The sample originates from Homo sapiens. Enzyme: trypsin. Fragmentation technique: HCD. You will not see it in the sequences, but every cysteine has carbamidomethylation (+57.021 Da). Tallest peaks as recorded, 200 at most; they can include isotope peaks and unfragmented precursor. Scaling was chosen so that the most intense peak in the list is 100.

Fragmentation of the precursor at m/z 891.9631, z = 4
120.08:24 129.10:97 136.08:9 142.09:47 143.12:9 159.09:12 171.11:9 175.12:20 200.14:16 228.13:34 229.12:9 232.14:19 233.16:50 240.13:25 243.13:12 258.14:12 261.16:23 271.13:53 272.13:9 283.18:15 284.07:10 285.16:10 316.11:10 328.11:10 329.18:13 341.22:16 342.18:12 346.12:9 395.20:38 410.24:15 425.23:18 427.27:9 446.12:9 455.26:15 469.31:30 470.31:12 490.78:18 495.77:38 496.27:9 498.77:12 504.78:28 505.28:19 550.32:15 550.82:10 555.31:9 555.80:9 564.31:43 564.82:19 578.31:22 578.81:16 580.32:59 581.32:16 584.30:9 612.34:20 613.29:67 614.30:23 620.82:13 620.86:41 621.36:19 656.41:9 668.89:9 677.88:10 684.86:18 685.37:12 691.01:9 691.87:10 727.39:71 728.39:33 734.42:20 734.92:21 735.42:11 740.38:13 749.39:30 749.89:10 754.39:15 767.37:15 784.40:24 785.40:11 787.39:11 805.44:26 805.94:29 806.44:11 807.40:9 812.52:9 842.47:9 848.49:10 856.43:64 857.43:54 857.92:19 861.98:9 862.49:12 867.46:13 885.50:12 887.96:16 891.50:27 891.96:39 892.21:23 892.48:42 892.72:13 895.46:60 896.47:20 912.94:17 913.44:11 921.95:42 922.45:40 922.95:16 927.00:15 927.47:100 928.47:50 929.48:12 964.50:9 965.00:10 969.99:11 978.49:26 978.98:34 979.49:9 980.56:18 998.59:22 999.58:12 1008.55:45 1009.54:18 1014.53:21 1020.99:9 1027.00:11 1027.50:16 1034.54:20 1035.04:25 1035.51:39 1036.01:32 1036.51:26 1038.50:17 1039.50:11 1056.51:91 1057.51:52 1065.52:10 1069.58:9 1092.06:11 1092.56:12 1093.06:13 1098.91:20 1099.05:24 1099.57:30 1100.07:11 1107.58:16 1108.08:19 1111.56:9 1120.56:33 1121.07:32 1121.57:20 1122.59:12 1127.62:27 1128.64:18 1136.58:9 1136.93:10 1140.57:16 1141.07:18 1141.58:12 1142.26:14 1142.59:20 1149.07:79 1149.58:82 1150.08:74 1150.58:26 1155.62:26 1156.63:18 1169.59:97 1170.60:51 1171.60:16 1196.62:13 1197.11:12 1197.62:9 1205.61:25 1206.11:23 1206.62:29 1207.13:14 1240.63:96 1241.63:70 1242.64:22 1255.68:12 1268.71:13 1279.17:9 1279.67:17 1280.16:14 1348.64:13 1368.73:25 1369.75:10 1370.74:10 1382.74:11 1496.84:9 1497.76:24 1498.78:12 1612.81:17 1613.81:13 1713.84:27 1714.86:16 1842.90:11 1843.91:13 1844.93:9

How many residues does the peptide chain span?
Length: 32 residues.

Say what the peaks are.
y1 +R 175.12, y2 +G 232.14, y3 +Y 395.20, y5 +GK 580.32, y6 +F 727.39, y6^3 243.13, y7 +E 856.43, y8 +A 927.47, y9 +E 1056.51, y10 +L 1169.59, y11 +A 1240.63, y11^2 620.82, y12 +K 1368.73, y12^2 684.86, y13 +E 1497.76, y13^2 749.39, y14 +D 1612.81, y15 +T 1713.84, y16 +E 1842.90, y16^2 921.95, y17^2 +L 978.49, y18^2 +N 1035.51, y19^2 +L 1092.06, y20^2 +G 1120.56, y21^2 +G 1149.07, y22^2 +I 1205.61, y23^2 +F 1279.17, y30^3 1098.91, b1 +[Acetyl]-V 142.09, b2 +E 271.13, b5 +ADR 613.29, b7 +PG 767.37, b8 +K 895.46, b9 +L 1008.55, b9^2 504.78, b10 +F 1155.62, b10^2 578.31, b11 +I 1268.71, b13 +GG 1382.74, b13^2 691.87, b15^2 +LN 805.44, b16^2 +L 861.98, b19^2 +ETD 1034.54, b20^2 +E 1099.05, y9-H2O 1038.50, y13-H2O^2 740.38, y16-H2O^2 912.94, y18-NH3^2 1027.00, y20-H2O^2 1111.56, y21-NH3^2 1140.57, y22-H2O^2 1196.62, b9-H2O^2 495.77, a8 867.46, a9 980.56, a10 1127.62, precursor^4 891.96, int(IG-CO) 143.12, int(IG) 171.11, int(KA) 200.14, int(LN) 228.13, int(LF-CO) 233.16, int(EK-H2O) 240.13, int(EK) 258.14, int(LF) 261.16, int(PGK) 283.18, int(GLN) 285.16, int(EAD) 316.11, int(ETD-H2O) 328.11, int(EKA) 329.18, int(LNL) 341.22, int(GGLN) 342.18, int(ETD) 346.12, int(PGKLFI) 656.41, immonium F 120.08, immonium Y 136.08, b2 isotope 272.13, b9-H2O^2 isotope 496.27, b9^2 isotope 505.28, b10^2 isotope 578.81, y5 isotope 581.32, b5 isotope 614.30, y12^2 isotope 685.37, y6 isotope 728.39, y13^2 isotope 749.89, b15^2 isotope 805.94, b15^2 2nd isotope 806.44, y7 isotope 857.43, b16^2 isotope 862.49, precursor^4 isotope 892.21, b8 isotope 896.47, y16-H2O^2 isotope 913.44, y16^2 isotope 922.45, y16^2 2nd isotope 922.95, y8 isotope 928.47, y17^2 isotope 978.98, b9 isotope 1009.54, y18-NH3^2 isotope 1027.50, b19^2 isotope 1035.04, y18^2 isotope 1036.01, y18^2 2nd isotope 1036.51, y9-H2O isotope 1039.50, y9 isotope 1057.51, y19^2 isotope 1092.56, y19^2 2nd isotope 1093.06, y20^2 isotope 1121.07, y20^2 2nd isotope 1121.57, y21-NH3^2 isotope 1141.07, y21-NH3^2 2nd isotope 1141.58, y21^2 isotope 1149.58, y21^2 2nd isotope 1150.08, y21^2 3rd isotope 1150.58, b10 isotope 1156.63, y10 isotope 1170.60, y10 2nd isotope 1171.60, y22^2 isotope 1206.11, y22^2 2nd isotope 1206.62, y11 isotope 1241.63, y11 2nd isotope 1242.64, y23^2 isotope 1279.67, y13 isotope 1498.78, y14 isotope 1613.81, y15 isotope 1714.86, y16 isotope 1843.91, y16 2nd isotope 1844.93

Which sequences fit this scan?
[Acetyl]-VEADRPGKLFIGGLNLETDEKALEAEFGKYGR, firm, 99%